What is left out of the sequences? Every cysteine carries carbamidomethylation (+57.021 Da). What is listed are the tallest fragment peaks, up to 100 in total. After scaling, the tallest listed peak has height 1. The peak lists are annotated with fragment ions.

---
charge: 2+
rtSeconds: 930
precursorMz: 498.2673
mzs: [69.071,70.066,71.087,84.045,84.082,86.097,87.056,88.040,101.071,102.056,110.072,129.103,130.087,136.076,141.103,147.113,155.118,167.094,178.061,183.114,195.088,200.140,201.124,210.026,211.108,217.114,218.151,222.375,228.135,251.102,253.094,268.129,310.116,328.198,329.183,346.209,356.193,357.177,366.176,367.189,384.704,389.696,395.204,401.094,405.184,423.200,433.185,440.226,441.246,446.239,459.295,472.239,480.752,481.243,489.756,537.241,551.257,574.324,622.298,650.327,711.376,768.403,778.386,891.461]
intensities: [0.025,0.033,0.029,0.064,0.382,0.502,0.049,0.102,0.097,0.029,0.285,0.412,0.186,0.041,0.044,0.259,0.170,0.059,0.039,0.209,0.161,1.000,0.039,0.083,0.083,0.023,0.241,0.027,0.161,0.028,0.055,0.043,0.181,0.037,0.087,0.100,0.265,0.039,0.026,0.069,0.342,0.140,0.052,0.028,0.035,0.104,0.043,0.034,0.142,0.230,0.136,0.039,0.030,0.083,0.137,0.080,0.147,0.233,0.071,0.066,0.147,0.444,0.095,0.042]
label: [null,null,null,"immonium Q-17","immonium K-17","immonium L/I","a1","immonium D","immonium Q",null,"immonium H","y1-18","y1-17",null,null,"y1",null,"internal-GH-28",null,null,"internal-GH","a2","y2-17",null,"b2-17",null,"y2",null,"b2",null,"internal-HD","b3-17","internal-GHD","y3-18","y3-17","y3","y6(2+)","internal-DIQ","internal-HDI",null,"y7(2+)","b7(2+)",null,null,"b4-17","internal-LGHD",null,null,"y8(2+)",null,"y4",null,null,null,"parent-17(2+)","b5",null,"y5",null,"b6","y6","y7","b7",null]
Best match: NLGHDIQAK
Assignment confidence: 99%
Precursor error: +0.5 ppm | Intensity explained: 81% | Bond coverage: 8 of 8 | From protein: Fe2OG dioxygenase domain-containing protein (FUG_LOCUS244972, A0A2H3FV83) | Residues the ladder does not order: none

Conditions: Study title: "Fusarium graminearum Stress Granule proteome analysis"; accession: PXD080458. The biological material was derived from Fusarium graminearum. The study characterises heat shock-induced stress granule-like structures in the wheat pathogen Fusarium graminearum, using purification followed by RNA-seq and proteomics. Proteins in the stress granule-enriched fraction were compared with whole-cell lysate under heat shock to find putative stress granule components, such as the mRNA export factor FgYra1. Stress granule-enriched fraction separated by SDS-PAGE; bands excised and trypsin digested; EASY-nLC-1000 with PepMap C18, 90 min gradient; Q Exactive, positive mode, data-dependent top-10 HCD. Sample conditions: extract: stress granule-enriched fraction. Digest: trypsin. Data were collected on Q Exactive.